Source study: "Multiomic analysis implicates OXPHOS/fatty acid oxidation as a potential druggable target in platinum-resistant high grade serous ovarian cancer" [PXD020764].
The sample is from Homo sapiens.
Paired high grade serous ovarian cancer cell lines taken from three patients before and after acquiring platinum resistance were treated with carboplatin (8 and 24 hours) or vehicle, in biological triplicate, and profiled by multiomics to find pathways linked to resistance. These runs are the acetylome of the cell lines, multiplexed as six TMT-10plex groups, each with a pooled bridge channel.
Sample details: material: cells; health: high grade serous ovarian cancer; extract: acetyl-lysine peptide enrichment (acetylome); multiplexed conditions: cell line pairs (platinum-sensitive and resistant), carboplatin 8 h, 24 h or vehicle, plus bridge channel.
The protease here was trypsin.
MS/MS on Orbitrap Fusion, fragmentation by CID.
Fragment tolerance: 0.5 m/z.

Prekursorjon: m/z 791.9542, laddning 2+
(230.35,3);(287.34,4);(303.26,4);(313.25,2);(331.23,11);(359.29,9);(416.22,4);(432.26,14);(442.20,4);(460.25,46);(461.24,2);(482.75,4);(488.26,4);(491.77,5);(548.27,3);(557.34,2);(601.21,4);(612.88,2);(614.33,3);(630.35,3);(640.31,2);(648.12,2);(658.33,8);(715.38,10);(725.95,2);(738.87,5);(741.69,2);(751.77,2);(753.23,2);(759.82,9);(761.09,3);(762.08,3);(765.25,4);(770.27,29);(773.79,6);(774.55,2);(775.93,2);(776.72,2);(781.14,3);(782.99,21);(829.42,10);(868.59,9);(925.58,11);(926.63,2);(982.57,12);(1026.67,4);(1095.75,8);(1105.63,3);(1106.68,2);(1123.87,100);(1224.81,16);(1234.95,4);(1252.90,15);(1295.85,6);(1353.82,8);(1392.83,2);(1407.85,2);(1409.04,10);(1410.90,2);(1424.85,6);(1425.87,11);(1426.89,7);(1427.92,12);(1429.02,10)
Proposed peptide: (tmt)-TEPTGPK(ac)LEALR, secure
Modified residues: a TMT 6/10/11-plex tag on the N-terminus and acetylation on K7; Error: +0.6 ppm; Intensity explained: 64%; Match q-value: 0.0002; Protein: Nuclear mitotic apparatus protein 1 (NUMA1, Q14980); Residues: 1115-1126; Protein's organism: Homo sapiens; Neutral mass: 1581.894 Da
Annotated peaks: 359.29 y3, 488.26 y4, 868.59 y7, 925.58 y8, 1026.67 y9, 1123.87 y10, 1252.90 y11, 331.23 b1, 460.25 b2, 557.34 b3, 658.33 b4, 715.38 b5, 982.57 b7, 1095.75 b8, 1224.81 b9, 1295.85 b10, 1409.04 b11, 1105.63 y10-H2O, 442.20 b2-H2O, 303.26 a1, 432.26 a2, 630.35 a4, 782.99 parent-H2O++, 461.24 b2 isotope, 926.63 y8 isotope